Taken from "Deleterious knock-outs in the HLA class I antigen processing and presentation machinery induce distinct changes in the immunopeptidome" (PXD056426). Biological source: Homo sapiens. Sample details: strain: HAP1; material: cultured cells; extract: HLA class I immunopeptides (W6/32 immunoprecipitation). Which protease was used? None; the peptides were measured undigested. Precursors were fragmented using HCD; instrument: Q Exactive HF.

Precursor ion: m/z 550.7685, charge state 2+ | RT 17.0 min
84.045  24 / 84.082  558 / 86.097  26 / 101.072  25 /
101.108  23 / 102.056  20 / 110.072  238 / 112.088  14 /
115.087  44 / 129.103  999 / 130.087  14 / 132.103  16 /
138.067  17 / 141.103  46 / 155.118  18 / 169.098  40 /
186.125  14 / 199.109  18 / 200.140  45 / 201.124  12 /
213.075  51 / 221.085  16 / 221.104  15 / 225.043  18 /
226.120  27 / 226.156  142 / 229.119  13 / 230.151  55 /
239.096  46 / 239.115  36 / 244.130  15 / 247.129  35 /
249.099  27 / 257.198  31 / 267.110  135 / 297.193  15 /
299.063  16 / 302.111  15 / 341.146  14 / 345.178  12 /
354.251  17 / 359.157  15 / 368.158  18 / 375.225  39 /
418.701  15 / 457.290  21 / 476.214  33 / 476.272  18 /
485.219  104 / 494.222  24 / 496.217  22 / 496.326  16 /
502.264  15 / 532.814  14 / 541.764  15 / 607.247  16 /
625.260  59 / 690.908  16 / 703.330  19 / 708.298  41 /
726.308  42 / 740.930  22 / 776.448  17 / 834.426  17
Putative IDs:
  HETQETKDL (0.99)
Molecular formula: C45H73N13O19
Monoisotopic mass: 1099.5146 Da
Mass error: +7.2 ppm
Cleavages seen: 7 of 8
Source protein: Zinc finger protein 330 (ZNF330, Q9Y3S2)
Organism: Homo sapiens
Order taken from the database: H1-E2
Ions assigned:
84.045  24 [Imm-E-H2O] / 84.082  558 [Imm-K-NH3] / 86.097  26 [Imm-L/I] / 101.072  25 [Imm-Q] /
101.108  23 [Imm-K] / 102.056  20 [Imm-E] / 110.072  238 [Imm-H] / 112.088  14 [?] /
115.087  44 [?] / 129.103  999 [?] / 130.087  14 [?] / 132.103  16 [y(1)] /
138.067  17 [?] / 141.103  46 [?] / 155.118  18 [?] / 169.098  40 [?] /
186.125  14 [?] / 199.109  18 [?] / 200.140  45 [?] / 201.124  12 [?] /
213.075  51 [?] / 221.085  16 [?] / 221.104  15 [?] / 225.043  18 [?] /
226.120  27 [?] / 226.156  142 [?] / 229.119  13 [y(2)-H2O] / 230.151  55 [?] /
239.096  46 [?] / 239.115  36 [a(2)] / 244.130  15 [?] / 247.129  35 [y(2)] /
249.099  27 [b(2)-H2O] / 257.198  31 [?] / 267.110  135 [b(2)] / 297.193  15 [?] /
299.063  16 [?] / 302.111  15 [?] / 341.146  14 [int. ETQ-H2O] / 345.178  12 [int. TKD] /
354.251  17 [?] / 359.157  15 [int. ETQ] / 368.158  18 [b(3)] / 375.225  39 [y(3)] /
418.701  15 [b(7)-H2O^2+] / 457.290  21 [?] / 476.214  33 [b(8)-H2O^2+] / 476.272  18 [y(4)] /
485.219  104 [b(8)^2+] / 494.222  24 [?] / 496.217  22 [b(4)] / 496.326  16 [?] /
502.264  15 [?] / 532.814  14 [?] / 541.764  15 [prec-H2O^2+] / 607.247  16 [b(5)-H2O] /
625.260  59 [b(5)] / 690.908  16 [?] / 703.330  19 [?] / 708.298  41 [b(6)-H2O] /
726.308  42 [b(6)] / 740.930  22 [?] / 776.448  17 [?] / 834.426  17 [y(7)]